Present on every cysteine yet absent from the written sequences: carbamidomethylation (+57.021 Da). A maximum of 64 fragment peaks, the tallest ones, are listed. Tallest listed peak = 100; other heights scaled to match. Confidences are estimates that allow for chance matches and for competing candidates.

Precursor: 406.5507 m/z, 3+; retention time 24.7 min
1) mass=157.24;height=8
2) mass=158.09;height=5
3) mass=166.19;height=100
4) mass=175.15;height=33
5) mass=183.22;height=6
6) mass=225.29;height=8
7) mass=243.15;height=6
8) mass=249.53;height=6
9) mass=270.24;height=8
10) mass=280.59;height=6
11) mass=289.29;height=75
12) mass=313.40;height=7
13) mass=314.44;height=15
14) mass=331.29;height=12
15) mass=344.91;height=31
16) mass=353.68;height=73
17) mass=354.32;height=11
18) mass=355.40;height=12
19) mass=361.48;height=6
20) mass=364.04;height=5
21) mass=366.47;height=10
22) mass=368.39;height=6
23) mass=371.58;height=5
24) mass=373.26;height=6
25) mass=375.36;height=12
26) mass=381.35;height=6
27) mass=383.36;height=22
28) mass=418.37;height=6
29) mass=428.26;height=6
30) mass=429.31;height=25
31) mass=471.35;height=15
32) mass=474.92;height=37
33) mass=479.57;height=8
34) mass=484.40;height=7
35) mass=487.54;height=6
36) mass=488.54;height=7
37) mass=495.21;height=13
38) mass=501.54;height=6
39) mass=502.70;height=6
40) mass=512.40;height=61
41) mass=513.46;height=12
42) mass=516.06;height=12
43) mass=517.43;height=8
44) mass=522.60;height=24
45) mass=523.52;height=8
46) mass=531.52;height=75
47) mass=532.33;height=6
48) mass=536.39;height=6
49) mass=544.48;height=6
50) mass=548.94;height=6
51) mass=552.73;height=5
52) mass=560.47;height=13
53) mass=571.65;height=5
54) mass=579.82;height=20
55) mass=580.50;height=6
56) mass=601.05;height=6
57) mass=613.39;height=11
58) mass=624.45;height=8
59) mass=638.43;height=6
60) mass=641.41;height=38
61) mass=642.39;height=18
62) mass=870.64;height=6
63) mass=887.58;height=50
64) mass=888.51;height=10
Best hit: RIIEEMDRR (prob. 99%)
PTMs: none
Chemical formula: C49H88N18O16S
Explained intensity: 69%
Cleavages seen: 7 of 8
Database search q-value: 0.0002
Measured neutral mass: 1216.630 Da
Labelled peaks:
mz,ion
166.19,y2²⁺
175.15,y1
270.24,b2
289.29,y4²⁺
331.29,y2
344.91,y5-H2O²⁺
353.68,y5²⁺
355.40,a3
383.36,b3
418.37,y6²⁺
428.26,y3-H2O
429.31,y3-NH3
474.92,y7²⁺
512.40,b4
513.46,b4 13C
522.60,b8²⁺ or y8-H2O²⁺
531.52,y8²⁺
624.45,b5-NH3
641.41,b5
642.39,b5 13C
887.58,b7
888.51,b7 13C

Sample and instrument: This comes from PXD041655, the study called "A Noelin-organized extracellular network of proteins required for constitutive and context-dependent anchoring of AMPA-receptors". The study covers Mus musculus and Rattus norvegicus. The proteins underwent trypsin digestion. Fragmentation was done with CID. Fragments were measured at unit resolution, so match them within 0.5 m/z.